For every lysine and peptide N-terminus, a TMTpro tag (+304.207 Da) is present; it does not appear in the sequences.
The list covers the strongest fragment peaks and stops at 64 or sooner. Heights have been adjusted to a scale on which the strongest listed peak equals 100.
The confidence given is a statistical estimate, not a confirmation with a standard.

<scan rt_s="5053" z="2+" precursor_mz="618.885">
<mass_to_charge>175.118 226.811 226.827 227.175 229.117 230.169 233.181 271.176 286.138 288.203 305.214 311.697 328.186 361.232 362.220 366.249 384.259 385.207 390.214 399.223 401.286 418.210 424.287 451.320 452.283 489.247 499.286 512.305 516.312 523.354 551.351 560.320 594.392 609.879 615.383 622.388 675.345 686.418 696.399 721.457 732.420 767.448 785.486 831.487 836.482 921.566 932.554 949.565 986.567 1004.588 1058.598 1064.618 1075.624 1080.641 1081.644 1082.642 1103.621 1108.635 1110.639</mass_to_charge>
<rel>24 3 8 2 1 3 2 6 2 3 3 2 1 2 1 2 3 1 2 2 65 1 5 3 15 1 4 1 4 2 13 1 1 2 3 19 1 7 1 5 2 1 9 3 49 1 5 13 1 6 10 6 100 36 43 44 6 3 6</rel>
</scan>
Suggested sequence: FVAVDLLR
How sure: confident
Alternatives: none close
Formula: C52[13C]7H98N12[15N]2O14 | Theoretical neutral mass: 1235.7562 Da | Protein match: Fumarate hydratase class I (fumB, Q6ML67) | Residues: 155-162 | Protein's organism: Bdellovibrio bacteriovorus | Observed mass: 1235.755 Da
Ions assigned:
| m/z | ion |
|---|---|
| 401.286 | y3 |
| 836.482 | b5 |
| 175.118 | y1 |
| 622.388 | b3 |
| 452.283 | b1 |
| 551.351 | b2 |
| 949.565 | b6 |
| 785.486 | y7 |
| 686.418 | y6 |
| 271.176 | y2-NH3 |
| 721.457 | b4 |
| 424.287 | a1 |
| 516.312 | y4 |
| 499.286 | y4-NH3 |
| 288.203 | y2 |
| 305.214 | intact tag |
| 384.259 | y3-NH3 |
| 615.383 | y5 |
| 286.138 | int(AVD) |
| 399.223 | int(AVDL) |
| 609.879 | precursor-H2O(2+) |
| 227.175 | int(LL) |
| 523.354 | a2 |
| 385.207 | int(VAVD) |
| 594.392 | a3 |
| 921.566 | a6 |
| 229.117 | int(DL) |
| 328.186 | int(VDL) |

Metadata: Organism: Bdellovibrio bacteriovorus HD100. The sample: strain: HD100 and K-12 MG1655; material: cell pellet; genotype: wild type; medium: Ca/HEPES buffer. Protein cleavage by trypsin. The data come from Orbitrap Fusion Lumos.